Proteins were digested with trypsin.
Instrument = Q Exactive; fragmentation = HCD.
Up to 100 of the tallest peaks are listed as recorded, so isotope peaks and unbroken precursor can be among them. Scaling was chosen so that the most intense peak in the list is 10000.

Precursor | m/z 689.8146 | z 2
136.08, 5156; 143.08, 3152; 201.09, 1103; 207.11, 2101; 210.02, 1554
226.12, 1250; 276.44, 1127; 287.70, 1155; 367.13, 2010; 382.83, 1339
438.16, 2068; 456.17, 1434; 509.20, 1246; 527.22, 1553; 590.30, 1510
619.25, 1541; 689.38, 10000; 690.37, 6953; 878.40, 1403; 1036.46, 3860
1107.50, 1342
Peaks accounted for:
878.40  y7
1036.46  y9
1107.50  y10
143.08  b2
First choice: AAEAGTQC[Carbamidomethyl]C[Carbamidomethyl]AALR
Confidence: probable
PTMs: carbamidomethylation on C8 and carbamidomethylation on C9
Error: +1.3 ppm
Bond coverage: 4 of 12
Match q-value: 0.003
Measured neutral mass: 1377.615 Da
Stretches of unproven order: G5-T6, Q7-R13